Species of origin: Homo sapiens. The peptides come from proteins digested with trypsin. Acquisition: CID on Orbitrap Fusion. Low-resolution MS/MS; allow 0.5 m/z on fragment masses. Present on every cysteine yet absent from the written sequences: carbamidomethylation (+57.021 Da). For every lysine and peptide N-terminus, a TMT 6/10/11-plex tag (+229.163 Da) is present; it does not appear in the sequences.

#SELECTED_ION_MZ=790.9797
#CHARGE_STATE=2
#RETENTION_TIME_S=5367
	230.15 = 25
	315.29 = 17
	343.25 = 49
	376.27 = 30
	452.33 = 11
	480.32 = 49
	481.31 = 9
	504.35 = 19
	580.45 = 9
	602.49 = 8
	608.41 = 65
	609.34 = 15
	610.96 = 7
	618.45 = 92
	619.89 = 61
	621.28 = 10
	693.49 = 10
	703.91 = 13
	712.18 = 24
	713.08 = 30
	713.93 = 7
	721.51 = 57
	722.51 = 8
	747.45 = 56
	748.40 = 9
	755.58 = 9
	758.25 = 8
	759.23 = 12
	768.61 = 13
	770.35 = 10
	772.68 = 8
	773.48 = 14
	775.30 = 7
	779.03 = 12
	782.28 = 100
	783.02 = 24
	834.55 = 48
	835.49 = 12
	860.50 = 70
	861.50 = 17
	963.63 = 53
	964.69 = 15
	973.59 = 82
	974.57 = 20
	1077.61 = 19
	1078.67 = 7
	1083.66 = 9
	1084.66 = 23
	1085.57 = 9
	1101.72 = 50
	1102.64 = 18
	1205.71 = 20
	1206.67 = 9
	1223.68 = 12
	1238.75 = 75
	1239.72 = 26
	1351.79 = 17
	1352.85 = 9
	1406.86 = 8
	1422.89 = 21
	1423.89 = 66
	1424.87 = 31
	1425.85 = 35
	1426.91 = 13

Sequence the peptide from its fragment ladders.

Taking the precursor at m/z 790.9797 with its charge of 2+, we get a neutral mass of 1579.945 Da.

Reading the y ions from the C-terminus, with water plus a proton (19.018) as the start:
y1 376.27: +357.25 = K(+229.16)
y2 504.35: +128.08 = Q
y3 618.45: +114.10 = N
y4 747.45: +129.00 = E
y5 860.50: +113.05 = L/I
y6 973.59: +113.09 = L/I
y7 1101.72: +128.13 = Q
y8 1238.75: +137.03 = H
MH+ - last y ion: 342.20 = L/I with the terminal +229.16

b series, read from the N-terminus, beginning at a proton (1.007):
b1 343.25: +342.24 = L/I with the terminal +229.16
b2 480.32: +137.07 = H
b3 608.41: +128.09 = Q
b4 721.51: +113.10 = L/I
b5 834.55: +113.04 = L/I
b6 963.63: +129.08 = E
b7 1077.61: +113.98 = N
b8 1205.71: +128.10 = Q
Difference between MH+ less water and the last b ion: 357.23 = K(+229.16)

The assignment is LHQLLENQK, and calculation gives its mass as 1579.945 Da. Telling L from I takes more than these masses.

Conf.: 0.99
Peak annotations:
782.28,prec-H2O++
618.45,y3
973.59,y6
1238.75,y8
860.50,y5
608.41,b3
619.89,y8++
721.51,b4
747.45,y4
963.63,b6
1101.72,y7
343.25,b1
480.32,b2
834.55,b5
376.27,y1
1239.72,y8 M+1
1084.66,y7-NH3
1205.71,b8
974.57,y6 M+1
1077.61,b7
504.35,y2
1102.64,y7 M+1
315.29,a1
861.50,y5 M+1
964.69,b6 M+1
609.34,b3 M+1
835.49,b5 M+1
452.33,a2
693.49,a4
481.31,b2 M+1
580.45,a3
748.40,y4 M+1
1083.66,y7-H2O
1085.57,y7-NH3 M+1
1206.67,b8 M+1
722.51,b4 M+1
1078.67,b7 M+1
610.96,y8-H2O++